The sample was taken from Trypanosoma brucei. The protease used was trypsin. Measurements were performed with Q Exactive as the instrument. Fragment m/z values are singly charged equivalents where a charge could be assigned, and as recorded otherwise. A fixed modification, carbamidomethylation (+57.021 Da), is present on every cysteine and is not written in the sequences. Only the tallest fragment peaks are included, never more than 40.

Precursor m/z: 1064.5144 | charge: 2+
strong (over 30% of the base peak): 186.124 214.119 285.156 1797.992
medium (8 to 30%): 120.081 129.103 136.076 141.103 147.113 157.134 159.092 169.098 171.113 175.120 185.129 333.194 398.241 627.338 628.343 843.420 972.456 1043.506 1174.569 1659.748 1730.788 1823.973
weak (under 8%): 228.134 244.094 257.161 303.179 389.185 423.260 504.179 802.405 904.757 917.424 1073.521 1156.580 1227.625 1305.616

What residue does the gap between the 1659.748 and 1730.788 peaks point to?
The match is alanine (A): gap 71.040, residue mass 71.037.

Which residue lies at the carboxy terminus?
The residue is lysine (K).

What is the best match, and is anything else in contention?
NVAIADGEMAIAEEQYYIK
P(correct): 99%
Next best: none

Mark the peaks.
285.156 b3; 214.119 b2; 186.124 a2; 1043.506 y8; 129.103 y1-H2O; 136.076 imm Y; 185.129 AI internal; 147.113 y1; 843.420 y6; 1730.788 y15; 157.134 AI-CO internal; 1659.748 y14; 972.456 b10; 171.113 VA internal; 398.241 b4; 257.161 a3; 1156.580 b12; 244.094 ADG internal; 423.260 y3; 1227.625 y10

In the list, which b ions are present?
b2, b3, b4, b10 and b12.

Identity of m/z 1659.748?
The peak at m/z 1659.748 belongs to y14, i.e. the last 14 residues (DGEMAIAEEQYYIK), charge 1+.

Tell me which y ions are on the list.
y1, y3, y6, y8, y10, y14 and y15.